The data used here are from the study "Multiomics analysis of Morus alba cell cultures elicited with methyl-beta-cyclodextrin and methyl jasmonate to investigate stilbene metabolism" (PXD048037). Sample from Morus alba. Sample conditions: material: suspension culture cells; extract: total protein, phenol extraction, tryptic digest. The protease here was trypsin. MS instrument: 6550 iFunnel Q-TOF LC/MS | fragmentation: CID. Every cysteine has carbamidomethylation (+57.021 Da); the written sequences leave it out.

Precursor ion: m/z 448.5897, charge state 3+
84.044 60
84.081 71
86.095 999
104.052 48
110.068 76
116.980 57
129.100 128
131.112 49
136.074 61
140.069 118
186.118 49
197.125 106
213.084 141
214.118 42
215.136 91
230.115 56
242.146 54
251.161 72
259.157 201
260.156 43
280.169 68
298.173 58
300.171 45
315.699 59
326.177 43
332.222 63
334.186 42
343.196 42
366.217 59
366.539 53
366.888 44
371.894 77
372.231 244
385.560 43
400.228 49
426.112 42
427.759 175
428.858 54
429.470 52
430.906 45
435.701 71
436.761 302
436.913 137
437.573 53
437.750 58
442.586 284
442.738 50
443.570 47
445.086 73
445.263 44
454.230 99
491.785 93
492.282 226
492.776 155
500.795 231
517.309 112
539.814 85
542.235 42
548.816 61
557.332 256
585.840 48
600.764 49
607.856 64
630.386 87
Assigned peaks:
* 84.04 = E-H2O immonium
* 84.08 = K-NH3 immonium
* 86.10 = L/I immonium
* 213.08 = b2-H2O
* 215.14 = int TL
* 259.16 = y5 2+
* 315.70 = y6 2+
* 343.20 = int TLQ
* 371.89 = y10 3+
* 427.76 = y8-H2O 2+
* 436.76 = y8 2+
* 442.59 = parent-H2O 3+
* 454.23 = b4-H2O
* 491.79 = y9-H2O 2+
* 492.28 = y9-NH3 2+
* 500.80 = y9 2+
* 517.31 = y5
* 548.82 = y10-NH3 2+
* 557.33 = y10 2+
* 607.86 = y11 2+
* 630.39 = y6
Putative IDs: {"ETLQEIIGQGKK": "high, 99%"}
Chemical formula: C58H102N16O20
Precursor mass error: +1.2 ppm
Explained intensity: 56%
Cleavages seen: 6 of 11
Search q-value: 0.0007
Protein: ATP synthase subunit O (L484_012522, W9QMG5)
Neutral mass: 1342.747 Da
Order taken from the database: E5-I6, G8-K12